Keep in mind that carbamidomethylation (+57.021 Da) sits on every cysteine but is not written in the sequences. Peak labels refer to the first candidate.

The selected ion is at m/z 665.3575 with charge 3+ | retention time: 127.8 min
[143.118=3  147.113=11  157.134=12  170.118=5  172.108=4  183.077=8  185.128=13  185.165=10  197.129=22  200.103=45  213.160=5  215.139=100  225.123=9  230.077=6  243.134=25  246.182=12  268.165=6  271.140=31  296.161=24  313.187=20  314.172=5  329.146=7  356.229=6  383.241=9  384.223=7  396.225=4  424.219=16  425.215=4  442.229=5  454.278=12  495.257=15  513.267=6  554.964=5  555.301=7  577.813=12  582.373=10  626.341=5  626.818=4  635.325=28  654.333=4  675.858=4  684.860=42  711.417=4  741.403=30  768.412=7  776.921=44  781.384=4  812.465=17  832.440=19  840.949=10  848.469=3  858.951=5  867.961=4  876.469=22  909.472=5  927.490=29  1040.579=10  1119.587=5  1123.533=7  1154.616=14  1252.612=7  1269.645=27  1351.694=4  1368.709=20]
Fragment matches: y1 at 147.113 | y2 at 246.182 | y3 at 383.241 | y4 at 454.278 | y5 at 582.373 | y6 at 711.417 | y7 at 812.465 | y8 at 927.490 | y9 at 1040.579 | y10 at 1154.616 | y10^2 at 577.813 | y11 at 1269.645 | y11^2 at 635.325 | y12 at 1368.709 | y12^2 at 684.860 | y13^2 at 741.403 | y14^2 at 776.921 | y15^2 at 840.949 | y16^2 at 876.469 | b2 at 243.134 | b3 at 314.172 | b4 at 442.229 | b5 at 513.267 | y8-18 at 909.472 | y11-17 at 1252.612 | y11-17^2 at 626.818 | y12-17 at 1351.694 | y12-18^2 at 675.858 | y14-17^2 at 768.412 | y15-17^2 at 832.440 | y16-17^2 at 867.961 | b2-18 at 225.123 | b3-18 at 296.161 | b4-18 at 424.219 | b5-18 at 495.257 | a2 at 215.139 | internal IA-28 at 157.134 | internal AQ-28 at 172.108 | internal IA at 185.128 | internal IV-28 at 185.165 | internal AQ at 200.103 | internal IV at 213.160 | internal DN at 230.077 | internal AQA at 271.140 | internal IAQ at 313.187 | internal VDN at 329.146 | internal IAQA at 384.223
Candidate: EIAQAIVDNLDTEKAHVK
Chance of being right: 99%
Bonds covered: 16 of 17
Protein match: Arginine--tRNA ligase (argS, Q932F6)
Location: 62-79
Order taken from the database: E1-I2

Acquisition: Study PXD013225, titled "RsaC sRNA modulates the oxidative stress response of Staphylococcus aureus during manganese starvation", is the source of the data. The analysed material came from Staphylococcus aureus. Sample details: material: cytoplasmic proteins; method: label-free nanoLC-MS/MS. The peptides come from proteins digested with trypsin.